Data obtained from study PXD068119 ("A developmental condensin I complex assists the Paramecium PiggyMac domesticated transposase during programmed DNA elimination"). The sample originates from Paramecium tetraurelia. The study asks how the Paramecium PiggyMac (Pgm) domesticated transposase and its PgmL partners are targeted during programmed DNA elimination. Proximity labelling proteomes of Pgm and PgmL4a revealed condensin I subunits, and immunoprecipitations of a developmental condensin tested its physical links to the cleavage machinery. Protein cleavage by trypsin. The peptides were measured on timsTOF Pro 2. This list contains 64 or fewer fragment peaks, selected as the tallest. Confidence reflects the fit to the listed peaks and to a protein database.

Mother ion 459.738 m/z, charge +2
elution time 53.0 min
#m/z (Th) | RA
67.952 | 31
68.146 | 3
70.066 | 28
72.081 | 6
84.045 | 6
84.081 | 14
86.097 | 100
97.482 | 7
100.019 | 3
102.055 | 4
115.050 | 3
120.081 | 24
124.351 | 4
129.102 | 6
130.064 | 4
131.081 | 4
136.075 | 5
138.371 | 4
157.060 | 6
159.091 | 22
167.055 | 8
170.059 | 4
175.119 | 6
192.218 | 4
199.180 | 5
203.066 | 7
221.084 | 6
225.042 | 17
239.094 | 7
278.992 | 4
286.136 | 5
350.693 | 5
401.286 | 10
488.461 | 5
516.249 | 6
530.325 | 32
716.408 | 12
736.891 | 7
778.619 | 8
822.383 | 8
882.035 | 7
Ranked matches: {"SDWEILR": 0.90}
PTMs: none
Molecular formula: C41H63N11O13
Monoisotopic mass: 917.4607 Da
Cleavages seen: 4 of 6
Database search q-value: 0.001
Observed mass: 917.461 Da
Interpreted peaks:
84.045 E-18 immonium
86.097 L/I immonium
102.055 E immonium
159.091 W immonium
175.119 y1
203.066 b2
401.286 y3
530.325 y4
716.408 y5